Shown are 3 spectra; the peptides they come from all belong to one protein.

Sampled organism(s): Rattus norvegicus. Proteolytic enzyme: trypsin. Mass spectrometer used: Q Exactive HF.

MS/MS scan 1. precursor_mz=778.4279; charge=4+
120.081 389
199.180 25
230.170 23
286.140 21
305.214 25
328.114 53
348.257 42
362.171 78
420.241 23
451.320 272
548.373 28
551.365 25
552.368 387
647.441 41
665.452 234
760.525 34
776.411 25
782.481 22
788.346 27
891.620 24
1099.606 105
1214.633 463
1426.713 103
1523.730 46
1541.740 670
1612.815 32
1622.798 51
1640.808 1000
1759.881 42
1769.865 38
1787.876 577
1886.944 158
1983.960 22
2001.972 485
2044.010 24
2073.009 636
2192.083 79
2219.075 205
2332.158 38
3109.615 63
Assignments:
b9 1640.81
b8 1541.74
b13 2073.01
b10 1787.88
b12 2001.97
b5 1214.63
imm. F 120.08
y2 552.37
y1 451.32
y3 665.45
b11 1886.94
b4 1099.61
b7 1426.71
int(DVF) 362.17
int(DPD) 328.11
b9-H2O 1622.80
b8-H2O 1523.73
a10 1759.88
y3-H2O 647.44
b10-H2O 1769.87
y4-H2O 760.53
a9 1612.82
cleaved tag 305.21
y5 891.62
b1 420.24
b12-H2O 1983.96
int(VDA) 286.14
Proposed sequence: (tmtpro)-DC(cam)SK(tmtpro)DPDDVFVDAFLLLTK(tmtpro) (99%)

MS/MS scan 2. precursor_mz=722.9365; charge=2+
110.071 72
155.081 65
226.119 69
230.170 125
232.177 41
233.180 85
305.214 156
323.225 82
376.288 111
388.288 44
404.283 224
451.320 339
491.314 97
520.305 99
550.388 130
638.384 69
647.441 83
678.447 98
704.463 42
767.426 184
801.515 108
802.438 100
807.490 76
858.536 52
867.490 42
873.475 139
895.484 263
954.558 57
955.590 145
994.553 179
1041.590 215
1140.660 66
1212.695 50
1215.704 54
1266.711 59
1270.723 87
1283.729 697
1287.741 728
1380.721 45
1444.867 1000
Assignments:
p 1444.87
y1 451.32
b5 895.48
b1 404.28
y6 1041.59
b4 767.43
b6 994.55
cleaved tag 305.21
y2 550.39
a1 376.29
y3 678.45
b2 491.31
y4 807.49
b3 638.38
y5 954.56
a5 867.49
Proposed sequence: (tmtpro)-VSFEQVK(tmtpro) (99%)
Likely also present: (tmtpro)-GGTPGQAPGALPGPGPVK(tmtpro)/3 at m/z 722.76, with b3 520.31, y3 647.44, y4 704.46, y5 801.52, b6 802.44, y6 858.54, b7 873.48, y7 955.59

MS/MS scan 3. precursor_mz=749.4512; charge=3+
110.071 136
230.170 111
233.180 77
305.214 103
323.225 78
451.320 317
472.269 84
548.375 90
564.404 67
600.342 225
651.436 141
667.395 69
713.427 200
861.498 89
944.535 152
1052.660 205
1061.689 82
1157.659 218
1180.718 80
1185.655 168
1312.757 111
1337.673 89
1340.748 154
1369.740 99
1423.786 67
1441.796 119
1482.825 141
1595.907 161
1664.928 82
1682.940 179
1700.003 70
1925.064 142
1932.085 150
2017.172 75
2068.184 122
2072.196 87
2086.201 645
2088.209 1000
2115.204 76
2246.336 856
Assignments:
p 2246.34
y1 451.32
a8 1157.66
b13 1682.94
b8 1185.66
b12 1595.91
y3 651.44
b11 1482.83
cleaved tag 305.21
b10 1369.74
y7 1061.69
b13-H2O 1664.93
y13 1700.00
y2 564.40
Proposed sequence: (tmtpro)-LEQRPAGEPSLLSIK(tmtpro) (99%)

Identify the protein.
Mitogen-activated protein kinase kinase kinase 4 (Map3k4, A0A8I5ZUS1).